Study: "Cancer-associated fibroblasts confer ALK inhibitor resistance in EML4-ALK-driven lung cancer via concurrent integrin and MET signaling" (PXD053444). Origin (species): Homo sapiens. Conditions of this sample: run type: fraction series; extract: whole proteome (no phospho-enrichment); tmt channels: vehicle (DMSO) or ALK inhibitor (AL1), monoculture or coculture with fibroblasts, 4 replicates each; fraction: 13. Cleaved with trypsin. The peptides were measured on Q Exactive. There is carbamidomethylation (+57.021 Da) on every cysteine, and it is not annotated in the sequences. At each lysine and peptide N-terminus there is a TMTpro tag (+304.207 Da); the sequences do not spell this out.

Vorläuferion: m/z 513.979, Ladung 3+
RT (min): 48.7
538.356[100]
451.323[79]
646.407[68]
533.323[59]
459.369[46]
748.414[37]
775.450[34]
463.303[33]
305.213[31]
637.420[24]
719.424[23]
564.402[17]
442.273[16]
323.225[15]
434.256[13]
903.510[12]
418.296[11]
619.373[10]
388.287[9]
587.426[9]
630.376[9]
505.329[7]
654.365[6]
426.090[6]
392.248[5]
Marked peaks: y2 538.356 | y1 451.323 | b3 646.407 | b2 533.323 | b4 775.450 | intact tag 305.213 | y3 637.420 | b1 434.256 | b5 903.510 | a2 505.329
Peptide: EVLEQVSK
Certainty: near certain
Competing matches: none
Elemental formula: C56[13C]14H120N12[15N]4O21
Calculated monoisotopic mass: 1538.9165 Da
Bonds covered: 7 of 7
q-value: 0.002
Source protein: Acyl-CoA synthetase short-chain family member 3, mitochondrial (ACSS3, Q9H6R3)
Protein positions: 148-155
Measured neutral mass: 1538.915 Da